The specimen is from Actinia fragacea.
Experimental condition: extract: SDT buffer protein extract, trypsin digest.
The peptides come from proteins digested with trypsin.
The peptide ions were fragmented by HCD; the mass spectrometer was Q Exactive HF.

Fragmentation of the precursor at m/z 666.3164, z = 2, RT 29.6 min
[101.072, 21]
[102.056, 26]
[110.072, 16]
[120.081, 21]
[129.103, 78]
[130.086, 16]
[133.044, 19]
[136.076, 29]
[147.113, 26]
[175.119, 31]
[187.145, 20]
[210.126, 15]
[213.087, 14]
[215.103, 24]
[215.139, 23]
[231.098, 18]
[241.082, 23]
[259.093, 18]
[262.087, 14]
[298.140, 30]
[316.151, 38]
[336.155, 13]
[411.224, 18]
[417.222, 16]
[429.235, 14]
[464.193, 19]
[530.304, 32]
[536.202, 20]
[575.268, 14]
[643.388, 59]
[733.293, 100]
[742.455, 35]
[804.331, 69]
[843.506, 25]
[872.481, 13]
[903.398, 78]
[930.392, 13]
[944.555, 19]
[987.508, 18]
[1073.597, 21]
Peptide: VDTIVAPGDEC(+57.02)R 0.99
Modified residues: carbamidomethylation on C11 | Formula: C54H90N16O21S | Precursor error: -0.4 ppm | Intensity explained: 42% | Bond coverage: 7 of 11 | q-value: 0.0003
Labelled peaks: immonium E 102.056, immonium C(cam) 133.044, y1 175.119, b2 215.103, b3-H2O 298.140, b3 316.151, b4-H2O 411.224, b4 429.235, y3 464.193, y6 733.293, y7 804.331, y8 903.398